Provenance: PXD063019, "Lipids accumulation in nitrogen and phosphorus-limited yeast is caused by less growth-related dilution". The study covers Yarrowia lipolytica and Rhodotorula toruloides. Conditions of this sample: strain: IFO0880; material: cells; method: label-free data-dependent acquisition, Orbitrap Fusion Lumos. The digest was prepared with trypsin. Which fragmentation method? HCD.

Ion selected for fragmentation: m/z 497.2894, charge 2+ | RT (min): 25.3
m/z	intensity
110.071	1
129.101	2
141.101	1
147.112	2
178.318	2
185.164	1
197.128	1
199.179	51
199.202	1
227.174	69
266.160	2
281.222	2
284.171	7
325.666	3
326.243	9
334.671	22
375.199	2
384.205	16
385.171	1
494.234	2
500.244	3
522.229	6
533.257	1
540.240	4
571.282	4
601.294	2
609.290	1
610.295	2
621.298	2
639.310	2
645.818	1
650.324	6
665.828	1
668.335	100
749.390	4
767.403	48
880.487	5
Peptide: IIVPASEHK (medium, 75%) or LLVPASEHK (very low, 25%)
Fragment matches (top candidate): 110.071 = imm. H | 129.101 = y1-H2O | 147.112 = y1 | 197.128 = int VP | 199.179 = a2 | 227.174 = b2 | 266.160 = y2-H2O | 284.171 = y2 | 325.666 = y6-H2O++ | 326.243 = b3 | 334.671 = y6++ | 375.199 = y7-H2O++ | 384.205 = y7++ | 385.171 = int PASE | 500.244 = y4 | 522.229 = int PASEH | 571.282 = y5 | 650.324 = y6-H2O | 668.335 = y6 | 749.390 = y7-H2O | 767.403 = y7 | 880.487 = y8